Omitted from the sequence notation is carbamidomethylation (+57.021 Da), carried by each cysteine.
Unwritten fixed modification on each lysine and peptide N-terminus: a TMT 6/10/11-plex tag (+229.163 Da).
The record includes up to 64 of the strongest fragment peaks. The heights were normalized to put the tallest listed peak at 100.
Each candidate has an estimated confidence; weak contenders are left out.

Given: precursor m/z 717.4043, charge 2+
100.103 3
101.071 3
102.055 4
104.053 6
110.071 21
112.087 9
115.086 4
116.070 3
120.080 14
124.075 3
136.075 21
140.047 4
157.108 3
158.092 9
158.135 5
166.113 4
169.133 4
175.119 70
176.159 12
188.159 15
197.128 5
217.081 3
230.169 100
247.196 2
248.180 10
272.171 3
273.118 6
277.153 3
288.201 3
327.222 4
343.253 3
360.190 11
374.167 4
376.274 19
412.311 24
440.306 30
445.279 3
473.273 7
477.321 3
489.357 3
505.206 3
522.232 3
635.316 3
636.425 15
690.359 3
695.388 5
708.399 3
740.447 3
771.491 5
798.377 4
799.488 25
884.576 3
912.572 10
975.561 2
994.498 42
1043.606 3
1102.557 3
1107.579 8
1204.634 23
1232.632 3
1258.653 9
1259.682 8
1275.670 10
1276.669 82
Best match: PLPVYIMTDR (99%)
Mass error: -0.7 ppm | Explained intensity: 61% | Source protein: Uncharacterized protein (NEMVEDRAFT_v1g243529, A7S8B2) | Residues: 219-228 | Taxon: Nematostella vectensis | Neutral mass: 1432.794 Da
Assignments:
imm(M)	104.053
imm(R-NH3)	112.087
imm(Y)	136.075
y1-H2O+	157.108
y1-NH3+	158.092
int. PV-CO	169.133
y1+	175.119
int. PV	197.128
int. TD	217.081
whole tag	230.169
y2-NH3+	273.118
int. YI	277.153
b1+	327.222
int. PVY	360.190
y3-NH3+	374.167
a2+	412.311
b2+	440.306
int. LPVY	473.273
y4-NH3+	505.206
y4+	522.232
y5+	635.316
b4+	636.425
prec-H2O++	708.399
a5+	771.491
y6+	798.377
b5+	799.488
a6+	884.576
b6+	912.572
y8+	994.498
b7+	1043.606
y9+	1107.579
b9+	1259.682

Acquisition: The sample was taken from Nematostella vectensis. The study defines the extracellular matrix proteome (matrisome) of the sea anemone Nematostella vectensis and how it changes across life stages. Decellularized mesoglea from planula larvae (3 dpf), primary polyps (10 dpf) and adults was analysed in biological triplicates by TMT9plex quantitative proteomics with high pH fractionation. The sample: material: decellularized mesoglea (extracellular matrix). Digestion protease: trypsin. Run on Q Exactive.